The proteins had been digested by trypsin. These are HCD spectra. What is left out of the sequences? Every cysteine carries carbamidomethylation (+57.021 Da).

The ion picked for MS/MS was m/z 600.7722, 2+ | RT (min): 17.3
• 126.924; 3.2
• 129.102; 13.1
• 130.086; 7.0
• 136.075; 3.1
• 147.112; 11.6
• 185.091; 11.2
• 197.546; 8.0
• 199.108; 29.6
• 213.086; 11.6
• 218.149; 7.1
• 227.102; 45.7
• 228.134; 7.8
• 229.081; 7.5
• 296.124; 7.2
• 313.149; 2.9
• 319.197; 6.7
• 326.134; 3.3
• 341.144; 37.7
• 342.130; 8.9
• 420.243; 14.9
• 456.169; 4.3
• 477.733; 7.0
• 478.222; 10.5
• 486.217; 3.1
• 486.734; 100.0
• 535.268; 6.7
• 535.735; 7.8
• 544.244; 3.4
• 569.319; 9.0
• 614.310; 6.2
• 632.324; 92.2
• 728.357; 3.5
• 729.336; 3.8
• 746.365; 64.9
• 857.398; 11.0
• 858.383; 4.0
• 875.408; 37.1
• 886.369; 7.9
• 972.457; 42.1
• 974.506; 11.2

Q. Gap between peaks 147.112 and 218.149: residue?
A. Delta = 71.037; match: alanine (A) (residue mass 71.037).

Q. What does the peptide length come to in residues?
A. 11 residues.

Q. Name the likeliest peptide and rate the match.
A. [Acetyl]-ADPENPDTTAK
How sure: 0.99
Other contenders: none

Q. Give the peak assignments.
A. 147.112 (y1 +K) | 218.149 (y2 +A) | 319.197 (y3 +T) | 420.243 (y4 +T) | 535.268 (y5 +D) | 632.324 (y6 +P) | 746.365 (y7 +N) | 875.408 (y8 +E) | 972.457 (y9 +P) | 486.734 (y9++) | 544.244 (y10++ +D) | 229.081 (b2 +[Acetyl]-AD) | 326.134 (b3 +P) | 129.102 (y1-H2O) | 130.086 (y1-NH3) | 614.310 (y6-H2O) | 728.357 (y7-H2O) | 729.336 (y7-NH3) | 857.398 (y8-H2O) | 858.383 (y8-NH3) | 477.733 (y9-H2O++) | 478.222 (y9-NH3++) | 535.735 (y10-NH3++) | 185.091 (DP-CO internal) | 199.108 (PE-CO internal) | 213.086 (DP internal) | 227.102 (PE internal) | 341.144 (PEN internal) | 342.130 (DPE internal) | 456.169 (DPEN internal) | 486.217 (PDTTA internal)

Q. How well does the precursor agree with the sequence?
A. The error is -0.6 ppm, given a calculated m/z of 600.7726.

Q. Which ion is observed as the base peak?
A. Peak m/z 486.734 -> y9++: the last 9 residues (PENPDTTAK), charge 2+.

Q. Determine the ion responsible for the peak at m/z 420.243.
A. m/z 420.243, ion y4, the last 4 residues (TTAK), charge 1+.